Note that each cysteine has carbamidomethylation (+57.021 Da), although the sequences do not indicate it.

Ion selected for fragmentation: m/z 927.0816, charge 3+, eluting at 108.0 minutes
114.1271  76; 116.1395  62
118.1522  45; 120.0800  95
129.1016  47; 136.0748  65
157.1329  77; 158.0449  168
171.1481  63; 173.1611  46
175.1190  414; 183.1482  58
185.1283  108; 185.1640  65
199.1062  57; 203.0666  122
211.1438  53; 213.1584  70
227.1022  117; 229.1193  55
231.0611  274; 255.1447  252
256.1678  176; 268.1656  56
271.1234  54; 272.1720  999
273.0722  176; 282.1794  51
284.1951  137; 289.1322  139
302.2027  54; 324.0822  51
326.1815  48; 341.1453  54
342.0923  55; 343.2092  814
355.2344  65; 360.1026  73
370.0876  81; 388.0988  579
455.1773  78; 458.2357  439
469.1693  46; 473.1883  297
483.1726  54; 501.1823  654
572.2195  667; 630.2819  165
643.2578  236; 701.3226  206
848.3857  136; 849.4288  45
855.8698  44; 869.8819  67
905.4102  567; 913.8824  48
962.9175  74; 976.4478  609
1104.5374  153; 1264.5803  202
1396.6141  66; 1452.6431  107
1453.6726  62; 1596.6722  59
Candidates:
1. [Acetyl]-DDDIAALVVDNGSGMCKAGFAGDDAPR (high, 99%)
Modified residues: acetylation on the N-terminus; Molecular formula: C114H179N33O44S2; Precursor mass error: +0.2 ppm; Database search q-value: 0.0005; Protein: Actin, cytoplasmic 1 (Actb, P60710); Species: Mus musculus; Residues the ladder does not order: L7-V8, V9-D10, N11-S13, G14-M15, G22-D23
Labelled peaks:
imm(F) 120.08
int(IA-CO) 157.13
b1 158.04
y1 175.12
int(IA) 185.13
int(LV-CO) 185.16
int(DD-CO) 203.07
int(LV) 213.16
int(DI) 229.12
int(DD) 231.06
y2-NH3 255.14
int(IAA) 256.17
y2 272.17
b2 273.07
int(ALV) 284.20
int(CK) 289.13
y3-NH3 326.18
y3 343.21
int(AALV) 355.23
a3 360.10
b3-H2O 370.09
b3 388.10
y4 458.24
a4 473.19
b4-H2O 483.17
b4 501.18
b5 572.22
y6 630.28
b6 643.26
y7 701.32
y8 848.39
y17^2 855.87
y9 905.41
y19^2 962.92
y10 976.45
y11 1104.54
y12 1264.58
y14 1452.64

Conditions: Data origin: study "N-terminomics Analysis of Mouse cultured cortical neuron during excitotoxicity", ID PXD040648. Source species: Mus musculus. Experimental condition: strain: C57BL/6; material: primary cortical neurons (embryonic, 7 days in vitro); medium: neurobasal medium with B27; extract: N-terminal peptide enrichment (TAILS); fraction: fraction 2. The digesting enzyme was trypsin. Instrument = LTQ Orbitrap; fragmentation = HCD.